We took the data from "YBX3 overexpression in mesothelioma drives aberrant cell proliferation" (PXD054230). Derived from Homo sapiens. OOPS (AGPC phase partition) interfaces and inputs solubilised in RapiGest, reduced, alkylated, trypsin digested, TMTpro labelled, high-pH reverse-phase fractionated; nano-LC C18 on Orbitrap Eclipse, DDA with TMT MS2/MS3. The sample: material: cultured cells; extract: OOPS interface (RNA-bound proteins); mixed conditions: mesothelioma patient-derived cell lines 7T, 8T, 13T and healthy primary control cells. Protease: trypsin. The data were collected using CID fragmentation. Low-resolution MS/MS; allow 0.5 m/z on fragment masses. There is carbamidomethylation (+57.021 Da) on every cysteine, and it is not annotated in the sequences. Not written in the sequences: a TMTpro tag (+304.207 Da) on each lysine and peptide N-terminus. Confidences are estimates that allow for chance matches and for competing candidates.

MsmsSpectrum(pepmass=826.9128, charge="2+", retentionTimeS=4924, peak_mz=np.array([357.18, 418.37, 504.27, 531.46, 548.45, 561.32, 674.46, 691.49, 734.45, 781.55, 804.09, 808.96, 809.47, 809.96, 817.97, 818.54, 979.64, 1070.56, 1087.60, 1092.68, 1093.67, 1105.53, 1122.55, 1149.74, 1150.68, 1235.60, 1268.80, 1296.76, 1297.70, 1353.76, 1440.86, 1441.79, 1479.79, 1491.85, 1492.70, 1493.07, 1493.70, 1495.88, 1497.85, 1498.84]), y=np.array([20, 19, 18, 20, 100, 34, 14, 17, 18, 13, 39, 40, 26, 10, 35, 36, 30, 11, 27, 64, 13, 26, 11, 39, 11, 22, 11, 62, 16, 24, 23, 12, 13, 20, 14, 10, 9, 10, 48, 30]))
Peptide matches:
1) LLCQCLGFGSGH, 99%
Mods: only the fixed ones
Calculated mass: 1651.8135 Da
Mass error: -1.5 ppm
Share of listed intensity explained: 62%
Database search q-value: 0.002
Neutral mass: 1651.811 Da
Peaks accounted for: b6 1092.68, b8 1296.76, b11 1497.85, b7 1149.74, precursor-H2O++ 817.97, y6 561.32, b5 979.64, b11 M+1 1498.84, y10-NH3 1105.53, b9 1353.76, b10 1440.86, y11 1235.60, b2 531.46, y4 357.18, b1 418.37, y5 504.27, b3 691.49, b8 M+1 1297.70, y7 674.46, b11-H2O 1479.79, b6 M+1 1093.67, b10 M+1 1441.79, a8 1268.80, y10 1122.55, b7 M+1 1150.68